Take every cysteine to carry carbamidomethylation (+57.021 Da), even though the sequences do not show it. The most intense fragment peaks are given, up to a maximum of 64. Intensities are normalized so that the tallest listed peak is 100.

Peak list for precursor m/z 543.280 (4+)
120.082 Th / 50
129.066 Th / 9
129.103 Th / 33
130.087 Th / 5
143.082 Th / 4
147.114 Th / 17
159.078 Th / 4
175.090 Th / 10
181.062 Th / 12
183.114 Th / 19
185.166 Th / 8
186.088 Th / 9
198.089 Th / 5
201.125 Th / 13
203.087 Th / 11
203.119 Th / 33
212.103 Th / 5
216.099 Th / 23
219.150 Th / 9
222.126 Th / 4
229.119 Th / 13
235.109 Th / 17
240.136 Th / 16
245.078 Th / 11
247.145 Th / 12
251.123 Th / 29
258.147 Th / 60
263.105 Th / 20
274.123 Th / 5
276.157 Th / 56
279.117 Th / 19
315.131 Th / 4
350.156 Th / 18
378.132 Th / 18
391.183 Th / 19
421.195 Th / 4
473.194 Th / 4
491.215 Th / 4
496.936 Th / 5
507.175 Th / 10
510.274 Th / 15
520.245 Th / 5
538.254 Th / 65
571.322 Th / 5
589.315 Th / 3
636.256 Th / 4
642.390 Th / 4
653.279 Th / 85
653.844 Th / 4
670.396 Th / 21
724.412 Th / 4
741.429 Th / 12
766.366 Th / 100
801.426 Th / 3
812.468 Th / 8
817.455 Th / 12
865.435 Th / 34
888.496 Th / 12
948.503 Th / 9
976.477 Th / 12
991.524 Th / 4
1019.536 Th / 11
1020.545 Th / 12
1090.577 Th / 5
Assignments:
m/z 766.37: y6
m/z 653.28: y5
m/z 538.25: y4
m/z 258.15: y2-H2O
m/z 276.16: y2
m/z 120.08: immonium F
m/z 865.44: y7
m/z 129.10: b2 2+
m/z 251.12: int. FM-CO
m/z 216.10: int. SQ
m/z 670.40: b6
m/z 263.11: int. DF
m/z 279.12: int. FM
m/z 391.18: y3
m/z 378.13: int. DFD
m/z 350.16: int. FMA
m/z 235.11: int. DF-CO
m/z 147.11: y1
m/z 510.27: b9 2+
m/z 229.12: int. EV
m/z 201.13: int. EV-CO
m/z 817.46: b7
m/z 976.48: y8-NH3
m/z 247.15: int. VF
m/z 1020.55: b9 isotope
m/z 1019.54: b9
m/z 203.09: int. MA
m/z 245.08: int. DE
m/z 175.09: int. MA-CO
m/z 507.18: int. DFDE
m/z 219.15: int. VF-CO
m/z 948.50: b8
m/z 186.09: int. GQ
m/z 274.12: int. MAA
m/z 571.32: b5
m/z 198.09: int. SQ-H2O
m/z 130.09: y1-NH3
m/z 520.25: y4-H2O
m/z 1090.58: b10
m/z 491.22: int. LDFD
m/z 636.26: y5-NH3
m/z 159.08: int. AS
m/z 143.08: int. AA
m/z 421.20: int. FMAA
m/z 315.13: int. GQE
m/z 589.32: b11 2+
Best match: KKGQEVFMAASQVLDFDEK
Certainty: confident
PTMs: none
Elemental formula: C96H152N24O31S
Theoretical neutral mass: 2169.0776 Da
Share of listed intensity explained: 85%
Protein: Growth/differentiation factor 10 (GDF10, P55107)
Protein positions: 342-360
Residues whose order the peaks leave open: G3-E5

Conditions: Taxon: Homo sapiens. Proteolysis was carried out with trypsin. Ions fragmented via HCD.